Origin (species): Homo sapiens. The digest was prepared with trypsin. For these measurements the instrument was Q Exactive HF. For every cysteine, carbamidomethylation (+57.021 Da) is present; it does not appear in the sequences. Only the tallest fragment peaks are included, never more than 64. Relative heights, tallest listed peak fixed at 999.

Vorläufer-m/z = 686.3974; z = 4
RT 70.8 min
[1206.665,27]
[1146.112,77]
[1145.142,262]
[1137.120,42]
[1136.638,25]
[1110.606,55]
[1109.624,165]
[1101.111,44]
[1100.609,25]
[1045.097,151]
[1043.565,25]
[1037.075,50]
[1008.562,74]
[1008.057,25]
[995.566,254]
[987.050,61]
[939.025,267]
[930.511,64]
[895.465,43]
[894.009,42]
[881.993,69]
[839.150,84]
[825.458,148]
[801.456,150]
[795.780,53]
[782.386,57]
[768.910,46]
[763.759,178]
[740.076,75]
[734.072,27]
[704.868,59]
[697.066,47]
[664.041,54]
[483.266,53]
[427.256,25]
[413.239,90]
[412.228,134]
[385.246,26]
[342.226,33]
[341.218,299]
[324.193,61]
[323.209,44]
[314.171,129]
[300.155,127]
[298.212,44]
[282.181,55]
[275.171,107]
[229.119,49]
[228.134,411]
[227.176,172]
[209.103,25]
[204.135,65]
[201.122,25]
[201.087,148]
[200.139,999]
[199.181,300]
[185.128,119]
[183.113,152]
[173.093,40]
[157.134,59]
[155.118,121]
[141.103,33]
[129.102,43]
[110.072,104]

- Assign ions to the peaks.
  y2 +GK (204.135), y3 +A (275.171), y4 +H (412.228), y5 +A (483.266), y8 +NNA (782.386), y9 +L (895.465), y10 +L (1008.562), y13++ +RED (704.868), y14++ +K (768.910), y15++ +I (825.458), y16++ +I (881.993), y17++ +N (939.025), y18++ +I (995.566), y18+++ (664.041), y19++ +V (1045.097), y19+++ (697.066), y20++ +E (1109.624), y20+++ (740.076), y21++ +A (1145.142), y21+++ (763.759), y22+++ +L (801.456), y23+++ +L (839.150), b2 +NL (228.134), b3 +L (341.218), y1-H2O (129.102), y17-NH3++ (930.511), y18-NH3++ (987.050), y20-H2O++ (1100.609), y20-NH3++ (1101.111), y21-NH3++ (1136.638), b3-H2O (323.209), b3-NH3 (324.193), a2 (200.139), int. LA-CO (157.134), int. AE-CO (173.093), int. LA (185.128), int. LL-CO (199.181), int. AE (201.087), int. EV-CO (201.122), int. AH (209.103), int. LL (227.176), int. EV (229.119), int. LLA (298.212), int. AEV (300.155), int. LAE (314.171), int. LAEV (413.239), int. LLAE (427.256), immonium H (110.072)

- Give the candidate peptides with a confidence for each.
  NLLLAEVINIIKREDLLNNAAHAGK
Estimated confidence: 99%